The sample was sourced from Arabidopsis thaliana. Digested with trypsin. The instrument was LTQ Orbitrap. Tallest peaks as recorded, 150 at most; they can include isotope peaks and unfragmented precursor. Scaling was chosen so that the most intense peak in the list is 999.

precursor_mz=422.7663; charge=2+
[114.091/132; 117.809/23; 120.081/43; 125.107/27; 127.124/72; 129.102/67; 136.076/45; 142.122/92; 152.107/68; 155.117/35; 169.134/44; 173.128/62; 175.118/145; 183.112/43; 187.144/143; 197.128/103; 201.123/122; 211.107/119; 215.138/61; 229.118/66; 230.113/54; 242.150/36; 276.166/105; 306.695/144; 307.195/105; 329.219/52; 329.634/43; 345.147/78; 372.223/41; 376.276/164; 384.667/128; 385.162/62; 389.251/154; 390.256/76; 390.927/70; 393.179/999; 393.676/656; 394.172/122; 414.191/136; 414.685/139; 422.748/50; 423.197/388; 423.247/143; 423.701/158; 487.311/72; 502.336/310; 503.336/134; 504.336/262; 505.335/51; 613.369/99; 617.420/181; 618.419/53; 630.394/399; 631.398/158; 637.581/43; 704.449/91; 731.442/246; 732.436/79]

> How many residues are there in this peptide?
7 residues in total.

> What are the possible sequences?
LTQLLTR
P(correct): 95%
Competing matches: ITQLITR, 5%
Mass alone cannot separate the I and L versions.

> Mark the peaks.
y1 = 175.12, a2 = 187.14, b2-18 = 197.13, b2 = 215.14, y2 = 276.17, y5-18^2 = 306.70, y5-18^2 M+1 = 307.20, y3-17 = 372.22, y3 = 389.25, y3 M+1 = 390.26, y4 = 502.34, y4 M+1 = 503.34, y5-17 = 613.37, y5 = 630.39, y5 M+1 = 631.40, y6 = 731.44

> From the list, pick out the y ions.
y1, y2, y3, y4, y5 and y6.

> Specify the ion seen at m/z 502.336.
m/z 502.336 is assigned as y4, that is, the last 4 residues (LLTR), charge 1+.